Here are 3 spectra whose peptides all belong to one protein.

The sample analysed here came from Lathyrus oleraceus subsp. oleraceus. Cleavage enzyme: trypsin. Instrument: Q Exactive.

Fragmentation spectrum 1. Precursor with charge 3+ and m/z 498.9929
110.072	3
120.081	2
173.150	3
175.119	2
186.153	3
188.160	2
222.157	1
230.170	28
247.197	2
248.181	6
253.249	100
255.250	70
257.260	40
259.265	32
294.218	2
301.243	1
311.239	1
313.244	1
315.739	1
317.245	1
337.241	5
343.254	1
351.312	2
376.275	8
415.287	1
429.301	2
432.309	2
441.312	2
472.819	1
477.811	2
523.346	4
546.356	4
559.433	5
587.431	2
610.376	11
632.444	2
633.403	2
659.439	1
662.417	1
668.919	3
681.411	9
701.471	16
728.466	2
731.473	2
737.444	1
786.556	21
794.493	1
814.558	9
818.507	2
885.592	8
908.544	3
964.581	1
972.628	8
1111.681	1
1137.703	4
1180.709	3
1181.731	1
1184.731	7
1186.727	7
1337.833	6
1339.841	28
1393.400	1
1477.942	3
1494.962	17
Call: [+229.1629]-K[+229.1629]NLASFK[+229.1629], probability 0.99
Fragment assignments: 230.170 = intact tag, 786.556 = a3, 1494.962 = p, 701.471 = b2, 610.376 = y3, 681.411 = y4, 814.558 = b3, 376.275 = y1, 885.592 = b4, 972.628 = b5, 559.433 = a1, 523.346 = y2, 908.544 = y6, 120.081 = Imm-F, 477.811 = b5-H2O²⁺, 587.431 = b1, 294.218 = b1²⁺, 794.493 = y5

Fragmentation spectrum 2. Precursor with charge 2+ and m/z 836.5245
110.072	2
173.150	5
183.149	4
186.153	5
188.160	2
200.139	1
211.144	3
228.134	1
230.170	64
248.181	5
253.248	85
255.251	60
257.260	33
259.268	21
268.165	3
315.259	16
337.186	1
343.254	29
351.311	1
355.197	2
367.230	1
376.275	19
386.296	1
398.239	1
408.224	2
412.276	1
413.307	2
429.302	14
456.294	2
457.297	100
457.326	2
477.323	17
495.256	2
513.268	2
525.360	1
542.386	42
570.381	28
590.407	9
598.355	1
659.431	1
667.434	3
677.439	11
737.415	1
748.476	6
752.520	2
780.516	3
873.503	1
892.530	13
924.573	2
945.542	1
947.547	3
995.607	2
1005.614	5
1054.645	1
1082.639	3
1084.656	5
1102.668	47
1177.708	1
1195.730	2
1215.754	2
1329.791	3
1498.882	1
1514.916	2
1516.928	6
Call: [+229.1629]-LNIPLGSASLTK[+229.1629], probability 0.99
Fragment assignments: 457.297 = b2, 230.170 = intact tag, 1102.668 = y9, 542.386 = a3, 343.254 = b1, 570.381 = b3, 376.275 = y1, 477.323 = y2, 315.259 = a1, 429.302 = a2, 892.530 = y7, 677.439 = y4, 590.407 = y3, 748.476 = y5, 1005.614 = y8, 1084.656 = y9-H2O, 183.149 = IP-CO internal, 780.516 = b5, 1082.639 = b9, 667.434 = b4, 1329.791 = y11, 268.165 = PLG internal, 211.144 = IP internal, 355.197 = PLGS internal, 1195.730 = b10, 924.573 = b7, 752.520 = a5, 513.268 = PLGSAS internal, 1215.754 = y10, 995.607 = b8, 228.134 = NI internal, 200.139 = NI-CO internal, 1054.645 = a9, 659.431 = y4-H2O, 1177.708 = b10-H2O

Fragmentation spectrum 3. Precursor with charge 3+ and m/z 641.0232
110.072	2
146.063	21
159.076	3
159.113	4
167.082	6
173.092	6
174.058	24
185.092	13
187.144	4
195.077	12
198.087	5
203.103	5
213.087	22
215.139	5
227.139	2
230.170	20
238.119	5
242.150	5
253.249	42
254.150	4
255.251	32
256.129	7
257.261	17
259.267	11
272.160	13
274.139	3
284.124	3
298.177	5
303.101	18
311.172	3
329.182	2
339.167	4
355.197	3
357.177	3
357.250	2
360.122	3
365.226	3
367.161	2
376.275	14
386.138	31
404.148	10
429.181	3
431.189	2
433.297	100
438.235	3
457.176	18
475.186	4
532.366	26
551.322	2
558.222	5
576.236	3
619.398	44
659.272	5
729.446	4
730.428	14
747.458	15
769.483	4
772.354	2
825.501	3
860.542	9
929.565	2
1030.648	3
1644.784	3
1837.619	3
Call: [+42.0106]-METATTLTGLLQSVGK[+229.1629], probability 0.99
Fragment assignments: 433.297 = y2, 619.398 = y4, 386.138 = b3-H2O, 532.366 = y3, 174.058 = b1, 146.063 = a1, 230.170 = intact tag, 457.176 = b4-H2O, 303.101 = b2, 747.458 = y5, 376.275 = y1, 730.428 = y5-NH3, 185.092 = TT-H2O internal, 272.160 = LTG internal, 404.148 = b3, 860.542 = y6, 256.129 = TAT-H2O internal, 173.092 = TA internal, 203.103 = TT internal, 215.139 = TL internal, 242.150 = LQ internal, 558.222 = b5-H2O, 659.272 = b6-H2O, 729.446 = y5-H2O, 187.144 = TL-CO internal, 254.150 = LTG-H2O internal, 475.186 = b4, 159.076 = TG internal, 274.139 = TAT internal, 1030.648 = y8, 365.226 = y5-H2O²⁺, 311.172 = LQS-H2O internal, 576.236 = b5, 772.354 = b7-H2O, 329.182 = LQS internal

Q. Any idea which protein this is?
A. Oxalate--CoA ligase (KIW84_012863, A0A9D5GWX9, Pisum sativum).

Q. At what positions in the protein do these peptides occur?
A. METATTLTGLLQSVGK (1-16), LNIPLGSASLTK (124-135), KNLASFK (483-489).

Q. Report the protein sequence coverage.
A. Out of 521 residues, 35; that is 7%.